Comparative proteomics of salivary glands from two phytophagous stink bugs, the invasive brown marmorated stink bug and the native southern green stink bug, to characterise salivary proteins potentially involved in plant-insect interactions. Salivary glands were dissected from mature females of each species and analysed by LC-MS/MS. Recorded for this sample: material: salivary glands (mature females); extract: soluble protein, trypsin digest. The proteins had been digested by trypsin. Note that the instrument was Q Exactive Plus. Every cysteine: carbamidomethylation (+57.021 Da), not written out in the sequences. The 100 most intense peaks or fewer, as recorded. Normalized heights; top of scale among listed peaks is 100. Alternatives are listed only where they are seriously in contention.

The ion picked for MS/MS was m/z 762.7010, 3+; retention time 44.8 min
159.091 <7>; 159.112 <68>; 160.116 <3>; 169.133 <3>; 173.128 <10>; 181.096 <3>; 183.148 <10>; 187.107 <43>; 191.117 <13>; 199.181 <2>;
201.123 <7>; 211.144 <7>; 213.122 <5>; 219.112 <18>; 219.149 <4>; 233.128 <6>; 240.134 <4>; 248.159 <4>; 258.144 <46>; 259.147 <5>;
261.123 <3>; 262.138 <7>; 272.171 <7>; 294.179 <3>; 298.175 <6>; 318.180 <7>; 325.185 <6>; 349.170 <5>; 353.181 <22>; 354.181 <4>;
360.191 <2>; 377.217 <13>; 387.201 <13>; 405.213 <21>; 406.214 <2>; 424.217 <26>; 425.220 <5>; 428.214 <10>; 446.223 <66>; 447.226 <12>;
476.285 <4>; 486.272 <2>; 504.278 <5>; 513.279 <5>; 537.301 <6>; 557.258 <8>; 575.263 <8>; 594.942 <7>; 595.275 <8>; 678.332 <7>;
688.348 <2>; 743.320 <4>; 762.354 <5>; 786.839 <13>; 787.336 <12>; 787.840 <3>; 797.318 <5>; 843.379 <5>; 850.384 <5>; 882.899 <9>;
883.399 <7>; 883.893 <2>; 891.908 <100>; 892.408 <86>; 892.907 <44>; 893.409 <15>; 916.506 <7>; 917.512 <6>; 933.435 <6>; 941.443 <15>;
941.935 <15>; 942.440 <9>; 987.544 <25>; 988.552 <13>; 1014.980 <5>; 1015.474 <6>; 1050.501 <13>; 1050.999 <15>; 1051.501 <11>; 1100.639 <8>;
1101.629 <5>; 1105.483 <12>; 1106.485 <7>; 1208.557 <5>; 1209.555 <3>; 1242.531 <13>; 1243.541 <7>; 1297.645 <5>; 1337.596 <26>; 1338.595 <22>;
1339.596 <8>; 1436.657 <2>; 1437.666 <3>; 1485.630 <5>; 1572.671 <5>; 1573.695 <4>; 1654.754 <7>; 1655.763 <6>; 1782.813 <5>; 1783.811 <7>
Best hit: SVAFVPISGWHGDNMLEPSDK
Estimated confidence: very strong
PTMs: none | Elemental formula: C102H152N26O32S | Calculated monoisotopic mass: 2285.0787 Da | Precursor error: +1.1 ppm | Bonds covered: 15 of 20 | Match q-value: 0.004 | Neutral mass: 2285.081 Da | Cleavage: one end was not made by the enzyme | Stretches of unproven order: S1-V2, G9-W10, G12-D13, N14-M15, D20-K21
Annotated peaks:
891.908 y16²⁺
892.408 y16²⁺ 13C
159.112 a2
446.223 y4
258.144 b3
892.907 y16²⁺ 13C2
187.107 b2
405.213 b4
219.112 int(AF)
1050.999 y19²⁺ 13C
941.443 y17²⁺
893.409 y16²⁺ 13C3
387.201 b4-H2O
191.117 int(AF-CO)
1242.531 y11
377.217 a4
786.839 y14²⁺
1050.501 y19²⁺
1105.483 y10
447.226 y4 13C
787.336 y14²⁺ 13C
1051.501 y19²⁺ 13C2
173.128 int(IS-CO)
183.148 int(PI-CO)
428.214 y4-H2O
882.899 y16-H2O²⁺
575.263 y5
557.258 y5-H2O
678.332 int(PISGWH)
1783.811 y16 13C
159.091 immonium W
318.180 int(VAF)
883.399 y16-H2O²⁺ 13C
201.123 int(IS)
1243.541 y11 13C
262.138 y2
1106.485 y10 13C
211.144 int(PI)
933.435 y8
298.175 int(PIS)
1015.474 y18²⁺ 13C
349.170 y3
1782.813 y16
1572.671 y14
504.278 b5
1014.980 y18²⁺
1485.630 y13
843.379 y15²⁺
259.147 b3 13C
743.320 y13²⁺
476.285 a5
240.134 b3-H2O
787.840 y14²⁺ 13C2
160.116 a2 13C
486.272 b5-H2O
406.214 b4 13C
883.893 y16-H2O²⁺ 13C2
688.348 y6